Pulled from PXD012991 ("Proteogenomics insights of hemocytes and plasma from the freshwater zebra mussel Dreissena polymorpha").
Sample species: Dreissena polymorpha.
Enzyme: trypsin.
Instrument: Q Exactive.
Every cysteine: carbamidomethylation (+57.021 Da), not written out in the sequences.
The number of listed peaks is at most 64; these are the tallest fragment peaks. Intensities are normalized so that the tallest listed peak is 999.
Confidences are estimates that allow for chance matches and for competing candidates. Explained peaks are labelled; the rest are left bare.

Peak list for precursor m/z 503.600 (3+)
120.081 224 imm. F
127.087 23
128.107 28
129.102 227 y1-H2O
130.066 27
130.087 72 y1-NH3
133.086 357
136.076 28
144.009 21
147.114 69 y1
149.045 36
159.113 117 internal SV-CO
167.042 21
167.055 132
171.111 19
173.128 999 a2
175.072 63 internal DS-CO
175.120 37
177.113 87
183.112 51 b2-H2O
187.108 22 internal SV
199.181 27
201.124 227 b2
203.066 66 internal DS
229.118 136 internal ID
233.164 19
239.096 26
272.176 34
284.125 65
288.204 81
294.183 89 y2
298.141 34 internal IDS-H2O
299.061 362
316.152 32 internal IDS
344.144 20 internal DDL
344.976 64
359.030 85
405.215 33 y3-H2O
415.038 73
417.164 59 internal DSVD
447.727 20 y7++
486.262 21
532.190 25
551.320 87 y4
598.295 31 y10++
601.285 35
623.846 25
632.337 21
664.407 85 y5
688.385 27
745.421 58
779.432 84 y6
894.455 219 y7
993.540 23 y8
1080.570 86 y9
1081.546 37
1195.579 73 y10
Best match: SLIDSVDDLKEFK
Certainty: very strong
Runners-up: -
Mods: none
Chemical formula: C67H109N15O24
Calculated mass: 1507.7770 Da
Bond coverage: 10 of 12
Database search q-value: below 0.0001
Stretches of unproven order: S1-L2, K10-E11